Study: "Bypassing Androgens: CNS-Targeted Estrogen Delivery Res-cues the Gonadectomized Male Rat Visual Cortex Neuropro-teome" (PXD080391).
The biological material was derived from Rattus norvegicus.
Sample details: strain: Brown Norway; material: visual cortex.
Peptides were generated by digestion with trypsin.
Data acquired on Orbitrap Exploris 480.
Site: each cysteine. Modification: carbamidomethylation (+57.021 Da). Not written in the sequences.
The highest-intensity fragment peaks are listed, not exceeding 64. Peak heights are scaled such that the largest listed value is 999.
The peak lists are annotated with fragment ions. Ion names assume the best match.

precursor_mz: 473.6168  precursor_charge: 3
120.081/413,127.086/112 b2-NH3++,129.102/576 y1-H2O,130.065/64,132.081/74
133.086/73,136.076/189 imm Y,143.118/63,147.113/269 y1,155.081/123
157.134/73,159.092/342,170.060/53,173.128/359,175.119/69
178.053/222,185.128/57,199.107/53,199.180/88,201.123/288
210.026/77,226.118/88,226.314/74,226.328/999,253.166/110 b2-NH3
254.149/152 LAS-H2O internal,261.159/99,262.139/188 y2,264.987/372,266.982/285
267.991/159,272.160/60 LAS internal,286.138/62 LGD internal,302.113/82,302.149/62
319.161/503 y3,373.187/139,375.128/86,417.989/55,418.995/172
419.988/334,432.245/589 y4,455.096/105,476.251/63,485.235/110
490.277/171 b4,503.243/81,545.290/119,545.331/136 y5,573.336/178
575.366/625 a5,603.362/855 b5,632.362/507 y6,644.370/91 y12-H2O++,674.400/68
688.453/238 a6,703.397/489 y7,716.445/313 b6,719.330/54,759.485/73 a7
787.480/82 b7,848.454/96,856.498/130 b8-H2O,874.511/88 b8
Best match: LRYGLLASILGDK
Probability correct: 0.99
Modifications: none; Calculated monoisotopic mass: 1417.8293 Da; Intensity explained: 51%; Bond coverage: 9 of 12; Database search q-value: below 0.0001; Observed mass: 1417.829 Da; Residues the ladder does not order: L1-G4